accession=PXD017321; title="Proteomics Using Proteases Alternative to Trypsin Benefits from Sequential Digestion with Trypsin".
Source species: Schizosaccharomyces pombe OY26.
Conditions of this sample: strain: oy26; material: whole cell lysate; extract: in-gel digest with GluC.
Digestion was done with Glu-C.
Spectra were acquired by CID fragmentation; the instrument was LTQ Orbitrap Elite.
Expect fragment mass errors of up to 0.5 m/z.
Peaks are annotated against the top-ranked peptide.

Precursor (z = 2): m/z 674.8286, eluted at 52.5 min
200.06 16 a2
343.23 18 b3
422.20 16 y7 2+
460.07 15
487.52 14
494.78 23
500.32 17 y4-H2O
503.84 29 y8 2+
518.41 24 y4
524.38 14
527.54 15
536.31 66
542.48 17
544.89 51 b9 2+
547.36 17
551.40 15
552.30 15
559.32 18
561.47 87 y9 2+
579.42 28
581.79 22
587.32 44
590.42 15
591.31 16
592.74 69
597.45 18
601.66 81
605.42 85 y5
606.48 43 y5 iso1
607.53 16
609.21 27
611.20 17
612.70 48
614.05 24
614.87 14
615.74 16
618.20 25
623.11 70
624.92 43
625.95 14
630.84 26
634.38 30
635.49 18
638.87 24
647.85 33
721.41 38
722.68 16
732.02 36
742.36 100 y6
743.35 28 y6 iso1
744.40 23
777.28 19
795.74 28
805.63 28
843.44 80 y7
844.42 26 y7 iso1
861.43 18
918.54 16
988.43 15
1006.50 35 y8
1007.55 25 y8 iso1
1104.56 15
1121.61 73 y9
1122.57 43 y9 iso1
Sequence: NIDYTHSRTLE - 99%
Formula: C57H89N17O21
Monoisotopic mass: 1347.6419 Da
Mass error: +0.6 ppm
Matched intensity: 39%
Bond coverage: 7 of 10
From protein: Proteasomal ubiquitin receptor ADRM1 homolog rpn1302 (rpn1302, Q9USM1)
Protein's organism: Schizosaccharomyces pombe